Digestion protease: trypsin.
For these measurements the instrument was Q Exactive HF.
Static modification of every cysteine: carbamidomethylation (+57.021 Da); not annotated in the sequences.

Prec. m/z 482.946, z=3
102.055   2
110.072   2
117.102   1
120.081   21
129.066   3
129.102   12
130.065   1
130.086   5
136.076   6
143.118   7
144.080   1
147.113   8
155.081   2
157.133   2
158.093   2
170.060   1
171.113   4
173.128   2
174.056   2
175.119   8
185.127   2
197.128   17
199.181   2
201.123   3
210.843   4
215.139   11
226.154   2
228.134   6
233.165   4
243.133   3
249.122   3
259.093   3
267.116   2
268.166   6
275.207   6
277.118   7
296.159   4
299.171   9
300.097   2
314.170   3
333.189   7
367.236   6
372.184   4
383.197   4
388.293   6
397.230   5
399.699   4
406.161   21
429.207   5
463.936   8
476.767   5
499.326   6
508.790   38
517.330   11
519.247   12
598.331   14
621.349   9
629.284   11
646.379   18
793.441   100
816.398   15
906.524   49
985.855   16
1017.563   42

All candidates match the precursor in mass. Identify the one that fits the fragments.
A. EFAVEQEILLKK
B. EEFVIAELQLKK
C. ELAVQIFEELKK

C, that is, ELAVQIFEELKK. Ion types: b and y; matched: 4 for A, 5 for B and 10 for C.

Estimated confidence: 99%
Marked peaks:
mz,ion
102.055,a1
120.081,immonium F
129.102,y1-H2O
130.086,y1-NH3
143.118,int AV-CO
147.113,y1
157.133,int LA-CO
171.113,int AV
185.127,int LA
215.139,a2
228.134,int VQ
243.133,b2
249.122,int FE-CO
259.093,int EE
275.207,y2
277.118,int FE
296.159,b3-H2O
299.171,int AVQ
314.170,b3
388.293,y3
397.230,y6 2+
406.161,int FEE
499.326,y4-H2O
508.790,y8-H2O 2+
517.330,y4
519.247,int IFEE
646.379,y5
793.441,y6
906.524,y7
1017.563,y8-NH3